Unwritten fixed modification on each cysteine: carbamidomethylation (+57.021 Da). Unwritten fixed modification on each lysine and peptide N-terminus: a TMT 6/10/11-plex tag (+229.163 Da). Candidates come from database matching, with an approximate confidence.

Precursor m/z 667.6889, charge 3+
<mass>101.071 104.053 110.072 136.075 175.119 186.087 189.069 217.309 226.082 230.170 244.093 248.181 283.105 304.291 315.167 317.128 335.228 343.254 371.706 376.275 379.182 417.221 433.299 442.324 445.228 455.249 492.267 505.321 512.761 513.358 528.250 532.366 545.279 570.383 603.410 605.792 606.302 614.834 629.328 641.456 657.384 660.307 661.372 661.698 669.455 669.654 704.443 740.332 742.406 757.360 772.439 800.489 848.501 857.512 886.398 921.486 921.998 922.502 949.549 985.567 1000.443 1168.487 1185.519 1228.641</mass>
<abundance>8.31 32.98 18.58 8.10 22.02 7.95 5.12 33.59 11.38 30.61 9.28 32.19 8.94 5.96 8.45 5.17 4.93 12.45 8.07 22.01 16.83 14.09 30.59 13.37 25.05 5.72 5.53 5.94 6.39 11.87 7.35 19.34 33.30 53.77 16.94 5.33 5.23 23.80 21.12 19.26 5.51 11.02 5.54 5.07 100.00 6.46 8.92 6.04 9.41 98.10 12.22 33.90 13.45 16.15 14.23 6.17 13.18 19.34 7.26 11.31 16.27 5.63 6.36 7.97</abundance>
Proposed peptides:
1) FDHIM(+15.99)YTGSTAVGK | 0.99
Modified residues: oxidation on M5
Intensity explained: 28%
Bond coverage: 12 of 13
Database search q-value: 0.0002
From protein: Aldehyde dehydrogenase, dimeric NADP-preferring (Aldh3a1, P11883)
Organism: Rattus norvegicus
Precursor neutral mass: 2000.045 Da
Labelled peaks:
104.053	imm. M
110.072	imm. H
136.075	imm. Y
230.170	whole tag
315.167	b3²⁺
371.706	b4²⁺
376.275	y1
433.299	y2
445.228	b5²⁺
492.267	b2
532.366	y3
603.410	y4
605.792	b8²⁺
629.328	b3
661.698	parent-H2O³⁺
704.443	y5
742.406	b4
848.501	y7
949.549	y8

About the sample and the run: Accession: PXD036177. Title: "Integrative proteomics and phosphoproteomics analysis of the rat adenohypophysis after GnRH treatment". The analysed material came from Rattus norvegicus. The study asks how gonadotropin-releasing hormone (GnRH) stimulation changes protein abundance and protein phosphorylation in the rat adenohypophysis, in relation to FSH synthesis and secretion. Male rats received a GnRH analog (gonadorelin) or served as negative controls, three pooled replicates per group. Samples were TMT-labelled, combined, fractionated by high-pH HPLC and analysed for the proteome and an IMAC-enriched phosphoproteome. Conditions of this sample: material: adenohypophysis; multiplexed conditions: negative control and GnRH (gonadorelin) treated. Enzymatic digestion was performed using trypsin. Mass spectrometer Q Exactive HF, fragmentation HCD.